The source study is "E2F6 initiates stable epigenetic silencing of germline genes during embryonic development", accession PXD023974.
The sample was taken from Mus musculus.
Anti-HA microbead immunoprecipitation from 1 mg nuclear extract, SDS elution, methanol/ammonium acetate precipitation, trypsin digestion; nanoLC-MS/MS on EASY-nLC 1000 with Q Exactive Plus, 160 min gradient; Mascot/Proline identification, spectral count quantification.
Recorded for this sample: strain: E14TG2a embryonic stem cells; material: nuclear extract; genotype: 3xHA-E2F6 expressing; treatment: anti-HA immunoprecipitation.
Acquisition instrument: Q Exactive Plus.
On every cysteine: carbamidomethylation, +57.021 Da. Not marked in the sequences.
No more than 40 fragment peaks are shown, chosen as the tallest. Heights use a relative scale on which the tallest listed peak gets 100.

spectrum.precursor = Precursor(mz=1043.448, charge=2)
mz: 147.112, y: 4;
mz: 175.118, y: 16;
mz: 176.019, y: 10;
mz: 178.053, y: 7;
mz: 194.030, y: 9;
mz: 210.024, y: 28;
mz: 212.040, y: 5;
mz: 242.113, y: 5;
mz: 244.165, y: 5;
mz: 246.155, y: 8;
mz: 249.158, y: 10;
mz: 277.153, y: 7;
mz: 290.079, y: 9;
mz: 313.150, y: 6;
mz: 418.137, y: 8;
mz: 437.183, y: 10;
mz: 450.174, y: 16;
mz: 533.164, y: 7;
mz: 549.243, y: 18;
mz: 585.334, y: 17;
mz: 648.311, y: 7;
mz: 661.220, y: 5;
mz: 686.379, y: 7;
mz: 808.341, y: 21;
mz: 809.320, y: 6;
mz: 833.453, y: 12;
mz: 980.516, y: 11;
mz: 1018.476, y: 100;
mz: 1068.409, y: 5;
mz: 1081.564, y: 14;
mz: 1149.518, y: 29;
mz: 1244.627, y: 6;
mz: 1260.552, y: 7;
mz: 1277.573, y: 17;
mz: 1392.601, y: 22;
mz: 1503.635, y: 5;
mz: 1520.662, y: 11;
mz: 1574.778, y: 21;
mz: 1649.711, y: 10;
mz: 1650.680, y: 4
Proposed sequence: LYCEQDQMPICVVCDR (prob. 0.99)
Modified residues: only the fixed ones; Explained intensity: 62%; Bonds covered: 12 of 15; Organism: Mus musculus; Stretches of unproven order: L1-Y2, P9-I10, C14-D15
Peak assignments:
m/z 175.118: y1
m/z 249.158: a2
m/z 277.153: b2
m/z 290.079: int. CE
m/z 418.137: int. CEQ
m/z 437.183: b3
m/z 450.174: y3
m/z 533.164: int. CEQD
m/z 549.243: y4
m/z 648.311: y5
m/z 808.341: y6
m/z 1018.476: y8
m/z 1068.409: b8
m/z 1149.518: y9
m/z 1277.573: y10
m/z 1392.601: y11
m/z 1503.635: y12-NH3
m/z 1520.662: y12
m/z 1649.711: y13